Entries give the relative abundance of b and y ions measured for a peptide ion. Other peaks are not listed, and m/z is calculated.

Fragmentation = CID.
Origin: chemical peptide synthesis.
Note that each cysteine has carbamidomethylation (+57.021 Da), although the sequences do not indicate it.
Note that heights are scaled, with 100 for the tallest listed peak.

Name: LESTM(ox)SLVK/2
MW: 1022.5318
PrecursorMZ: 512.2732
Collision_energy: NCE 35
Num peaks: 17
147.113 1 y1
243.134 31 b2
246.181 2 y2
330.166 3 b3
359.265 1 y3
391.210 1 y7^2
431.214 1 b4
446.297 4 y4
455.731 1 y8^2
578.249 1 b5
593.333 2 y5
665.281 1 b6
694.380 5 y6
778.365 2 b7
781.412 100 y7
877.434 5 b8
910.455 5 y8

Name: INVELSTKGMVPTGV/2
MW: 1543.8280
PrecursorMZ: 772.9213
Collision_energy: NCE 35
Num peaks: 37
228.134 1 b2
276.155 2 y3
327.203 2 b3
373.208 56 y4
394.720 1 y8^2
443.256 1 b8^2
445.244 1 y9^2
456.245 3 b4
472.277 13 y5
537.287 1 b10^2
545.302 1 y11^2
569.329 4 b5
586.821 1 b11^2
603.317 1 y6
609.824 1 y12^2
635.347 2 b12^2
656.361 2 b6
659.358 2 y13^2
660.339 6 y7
685.871 3 b13^2
714.382 4 b14^2
716.379 3 y14^2
757.409 2 b7
788.433 2 y8
885.504 4 b8
889.481 3 y9
942.525 1 b9
976.513 7 y10
1073.566 17 b10
1089.597 4 y11
1172.634 100 b11
1218.640 3 y12
1269.687 1 b12
1317.708 1 y13
1370.735 1 b13
1427.756 1 b14
1431.751 1 y14

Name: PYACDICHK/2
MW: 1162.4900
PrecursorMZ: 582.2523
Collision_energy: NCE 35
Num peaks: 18
261.123 25 b2
284.172 4 y2
332.160 16 b3
416.676 3 y6^2
444.202 15 y3
452.194 15 y7^2
492.191 7 b4
509.199 9 b8^2
533.726 39 y8^2
557.286 32 y4
607.218 23 b5
672.313 14 y5
720.302 5 b6
832.344 33 y6
880.333 7 b7
903.381 100 y7
1017.392 16 b8
1066.444 10 y8

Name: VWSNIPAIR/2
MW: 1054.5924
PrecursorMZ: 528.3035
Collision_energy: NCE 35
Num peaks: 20
175.119 3 y1
228.650 1 y4^2
285.192 1 y5^2
286.155 35 b2
288.203 1 y2
342.214 1 y6^2
359.240 1 y3
373.187 5 b3
385.730 1 y7^2
456.293 59 y4
478.769 11 y8^2
487.230 8 b4
569.377 6 y5
600.314 30 b5
683.420 10 y6
697.367 1 b6
768.404 1 b7
770.452 100 y7
881.488 5 b8
956.531 1 y8

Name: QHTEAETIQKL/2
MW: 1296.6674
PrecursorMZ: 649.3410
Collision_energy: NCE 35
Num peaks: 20
260.197 7 y2
266.125 5 b2
284.130 6 b5^2
388.255 4 y3
401.737 2 y7^2
466.258 1 y8^2
496.215 3 b4
501.340 3 y4
516.782 3 y9^2
567.252 2 b5
583.794 100 b10^2
585.312 17 y10^2
602.387 11 y5
731.430 6 y6
797.342 2 b7
802.467 13 y7
910.427 3 b8
931.509 10 y8
1032.557 9 y9
1038.485 8 b9

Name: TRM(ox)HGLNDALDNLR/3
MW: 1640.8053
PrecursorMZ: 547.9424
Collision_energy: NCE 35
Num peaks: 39
175.119 3 y1
201.627 1 y3^2
258.156 11 b2
259.140 1 y4^2
271.629 6 b4^2
288.203 5 y2
300.140 23 b5^2
315.682 4 y5^2
351.201 2 y6^2
356.682 40 b6^2
402.246 34 y3
405.191 6 b3
413.703 48 b7^2
471.217 92 b8^2
506.735 100 b9^2
517.273 82 y4
522.278 9 y9^2
542.250 56 b4
563.277 15 b10^2
599.272 10 b5
619.318 5 y11^2
620.791 30 b11^2
630.357 88 y5
677.812 4 b12^2
692.836 4 y12^2
701.394 64 y6
712.356 11 b6
734.354 7 b13^2
770.886 1 y13^2
816.421 34 y7
826.399 3 b7
930.464 41 y8
941.426 2 b8
1012.463 2 b9
1043.548 3 y9
1100.569 4 y10
1125.547 1 b10
1237.628 1 y11
1354.617 1 b12

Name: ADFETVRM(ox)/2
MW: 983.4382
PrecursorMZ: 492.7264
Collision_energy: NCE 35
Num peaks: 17
166.053 15 y1
187.071 8 b2
322.154 42 y2
326.160 1 y5^2
334.140 16 b3
399.694 100 y6^2
410.203 7 b7^2
421.223 37 y3
457.208 6 y7^2
463.182 37 b4
522.270 94 y4
564.230 15 b5
651.313 43 y5
663.298 12 b6
798.381 22 y6
819.400 32 b7
913.408 1 y7

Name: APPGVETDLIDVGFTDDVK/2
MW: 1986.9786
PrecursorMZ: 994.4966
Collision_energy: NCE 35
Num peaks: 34
323.171 3 b4
361.208 2 y3
422.240 8 b5
476.235 3 y4
498.238 1 y9^2
551.282 7 b6
577.283 8 y5
611.322 1 y11^2
652.330 4 b7
719.359 1 y13^2
724.351 9 y6
767.357 11 b8
781.373 56 y7
833.415 1 y15^2
880.441 61 y8
910.452 56 y17^2
958.978 100 y18^2
995.468 2 y9
1108.552 51 y10
1207.620 26 b12
1221.636 24 y11
1264.642 5 b13
1336.663 16 y12
1411.710 4 b14
1437.711 23 y13
1512.758 1 b15
1566.753 23 y14
1627.785 3 b16
1665.822 3 y15
1722.843 5 y16
1742.812 9 b17
1819.896 40 y17
1841.880 3 b18
1916.949 1 y18